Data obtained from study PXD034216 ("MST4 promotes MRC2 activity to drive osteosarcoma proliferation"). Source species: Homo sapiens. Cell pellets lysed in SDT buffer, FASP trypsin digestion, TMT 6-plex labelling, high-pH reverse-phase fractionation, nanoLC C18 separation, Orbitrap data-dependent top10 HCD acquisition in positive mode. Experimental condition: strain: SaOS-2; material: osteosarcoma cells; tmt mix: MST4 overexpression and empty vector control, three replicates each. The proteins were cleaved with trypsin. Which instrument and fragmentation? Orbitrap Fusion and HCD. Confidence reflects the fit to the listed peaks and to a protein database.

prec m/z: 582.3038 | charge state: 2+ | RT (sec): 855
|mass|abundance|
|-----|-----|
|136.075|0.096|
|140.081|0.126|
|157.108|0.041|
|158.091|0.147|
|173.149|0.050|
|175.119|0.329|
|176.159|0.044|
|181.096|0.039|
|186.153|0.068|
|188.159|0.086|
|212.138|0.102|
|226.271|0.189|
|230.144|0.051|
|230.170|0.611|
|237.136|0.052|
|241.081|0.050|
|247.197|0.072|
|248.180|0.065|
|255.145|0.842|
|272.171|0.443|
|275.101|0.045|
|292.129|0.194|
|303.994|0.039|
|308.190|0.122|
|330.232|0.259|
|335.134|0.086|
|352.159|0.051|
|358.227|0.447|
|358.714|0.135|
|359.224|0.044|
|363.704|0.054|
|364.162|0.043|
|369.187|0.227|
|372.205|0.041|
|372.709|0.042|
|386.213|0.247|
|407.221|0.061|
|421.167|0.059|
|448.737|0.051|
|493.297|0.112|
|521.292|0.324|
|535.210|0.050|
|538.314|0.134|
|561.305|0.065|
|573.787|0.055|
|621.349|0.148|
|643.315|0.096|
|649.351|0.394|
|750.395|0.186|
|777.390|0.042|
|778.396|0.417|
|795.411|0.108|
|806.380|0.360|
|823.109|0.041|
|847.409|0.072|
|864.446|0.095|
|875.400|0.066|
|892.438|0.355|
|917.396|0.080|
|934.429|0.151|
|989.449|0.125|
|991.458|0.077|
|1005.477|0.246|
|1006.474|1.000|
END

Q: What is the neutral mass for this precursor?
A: M = (m/z − 1.00728) × 2 = 1162.593 Da.

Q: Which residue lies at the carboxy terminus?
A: Arginine (R).

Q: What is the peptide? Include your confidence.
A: [+229.1629]-QYQENPR (99%)

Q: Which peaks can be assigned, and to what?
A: 136.075 imm Y | 157.108 y1-H2O | 158.091 y1-NH3 | 175.119 y1 | 230.170 whole tag | 255.145 y2-NH3 | 272.171 y2 | 292.129 int. YQ | 330.232 a1 | 358.227 b1 | 369.187 y3-NH3 | 386.213 y3 | 493.297 a2 | 521.292 b2 | 535.210 int. YQEN | 573.787 parent-NH3++ | 621.349 a3 | 643.315 y5 | 649.351 b3 | 750.395 a4 | 778.396 b4 | 806.380 y6 | 864.446 a5 | 875.400 b5-NH3 | 892.438 b5

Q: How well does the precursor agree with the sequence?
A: Referenced to the computed m/z of 582.3040, the error is -0.3 ppm.

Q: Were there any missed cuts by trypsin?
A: None present.

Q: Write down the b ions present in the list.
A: b1, b2, b3, b4 and b5.

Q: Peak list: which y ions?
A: y1, y2, y3, y5 and y6.